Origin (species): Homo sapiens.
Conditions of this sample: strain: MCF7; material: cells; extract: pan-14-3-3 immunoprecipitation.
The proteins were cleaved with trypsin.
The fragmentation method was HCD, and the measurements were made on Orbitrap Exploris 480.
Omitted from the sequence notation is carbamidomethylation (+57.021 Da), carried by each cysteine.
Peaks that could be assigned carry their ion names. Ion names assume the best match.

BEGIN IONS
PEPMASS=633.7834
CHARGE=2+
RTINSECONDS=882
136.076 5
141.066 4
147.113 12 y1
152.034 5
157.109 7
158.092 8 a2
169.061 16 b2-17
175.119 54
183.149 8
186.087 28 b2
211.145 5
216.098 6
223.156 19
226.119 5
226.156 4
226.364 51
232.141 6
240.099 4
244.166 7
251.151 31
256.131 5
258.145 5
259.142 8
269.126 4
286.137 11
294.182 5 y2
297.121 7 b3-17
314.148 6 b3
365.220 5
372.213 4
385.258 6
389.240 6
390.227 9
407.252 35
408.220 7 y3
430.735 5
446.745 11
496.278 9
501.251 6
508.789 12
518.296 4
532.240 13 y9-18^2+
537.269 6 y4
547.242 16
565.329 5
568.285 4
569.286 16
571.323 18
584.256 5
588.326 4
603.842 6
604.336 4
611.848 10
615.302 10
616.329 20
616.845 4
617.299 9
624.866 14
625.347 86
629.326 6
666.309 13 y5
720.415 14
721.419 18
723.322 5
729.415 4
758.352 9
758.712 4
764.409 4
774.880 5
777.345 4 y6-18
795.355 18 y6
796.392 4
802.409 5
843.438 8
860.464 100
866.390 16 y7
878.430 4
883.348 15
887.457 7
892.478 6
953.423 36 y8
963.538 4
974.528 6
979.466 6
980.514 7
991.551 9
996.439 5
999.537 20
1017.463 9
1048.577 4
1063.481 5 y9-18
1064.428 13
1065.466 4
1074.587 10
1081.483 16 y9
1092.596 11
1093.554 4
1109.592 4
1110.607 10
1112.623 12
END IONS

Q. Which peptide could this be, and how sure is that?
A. GQQSAEEENFK
Match probability: 0.99
Close rivals: -
Likely interfering peptide: HLRPPQYVTR/2 at m/z 633.86, with y1 175.119, b2 251.151, b3 407.252, b6 729.415, y7 860.464, b7 892.478, b8 991.551, b9 1092.596